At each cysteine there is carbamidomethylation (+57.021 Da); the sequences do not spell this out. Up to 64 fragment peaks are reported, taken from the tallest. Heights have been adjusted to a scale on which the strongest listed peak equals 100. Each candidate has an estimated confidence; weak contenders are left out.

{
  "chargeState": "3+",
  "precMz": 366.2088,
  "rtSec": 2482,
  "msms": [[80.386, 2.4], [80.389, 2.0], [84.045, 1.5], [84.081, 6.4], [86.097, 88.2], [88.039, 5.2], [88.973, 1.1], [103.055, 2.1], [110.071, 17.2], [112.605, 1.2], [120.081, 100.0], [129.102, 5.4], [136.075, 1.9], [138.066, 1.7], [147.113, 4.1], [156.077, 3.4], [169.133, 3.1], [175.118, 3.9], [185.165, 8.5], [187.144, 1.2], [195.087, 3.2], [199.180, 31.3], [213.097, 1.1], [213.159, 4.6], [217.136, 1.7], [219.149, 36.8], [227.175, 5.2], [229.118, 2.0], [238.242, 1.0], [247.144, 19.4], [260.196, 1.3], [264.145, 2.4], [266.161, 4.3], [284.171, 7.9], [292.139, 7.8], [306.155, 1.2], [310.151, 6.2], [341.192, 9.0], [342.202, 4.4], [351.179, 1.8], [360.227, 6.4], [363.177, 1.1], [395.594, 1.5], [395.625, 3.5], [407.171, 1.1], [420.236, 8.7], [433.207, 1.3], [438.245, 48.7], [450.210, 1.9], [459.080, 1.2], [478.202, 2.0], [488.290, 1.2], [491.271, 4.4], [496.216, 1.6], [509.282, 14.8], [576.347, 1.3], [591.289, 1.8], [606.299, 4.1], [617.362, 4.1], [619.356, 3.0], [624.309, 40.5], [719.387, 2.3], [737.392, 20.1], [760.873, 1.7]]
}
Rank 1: FVLIDAPGHK (confidence 0.99)
PTMs: none | Chemical formula: C52H81N13O13 | Explained intensity: 88% | Cleavages seen: 8 of 9 | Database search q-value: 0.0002 | Protein: Tr-type G domain-containing protein (G4V5Z8) | Residues: 168-177 | Organism: Schistosoma mansoni | Residues whose order the peaks leave open: F1-V2
Peak assignments: y1 (147.113); y2 (284.171); y3 (341.192); y4 (438.245); y5 (509.282); y6 (624.309); y7 (737.392); b2 (247.144); b3 (360.227); y1-H2O (129.102); y2-H2O (266.161); y4-H2O (420.236); y6-H2O (606.299); y7-H2O (719.387); a2 (219.149); int VL-CO (185.165); int GH (195.087); int LI-CO (199.180); int VL (213.159); int LI (227.175); int ID (229.118); int PGH (292.139); int LID (342.202); int APGH (363.177); immonium K-NH3 (84.081); immonium L/I (86.097); immonium D (88.039); immonium H (110.071); immonium F (120.081)

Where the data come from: This one is from Schistosoma mansoni. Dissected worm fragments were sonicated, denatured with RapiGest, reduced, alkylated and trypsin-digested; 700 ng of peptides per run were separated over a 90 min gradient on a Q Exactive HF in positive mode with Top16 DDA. Proteins were digested with trypsin. MS instrument: Q Exactive HF.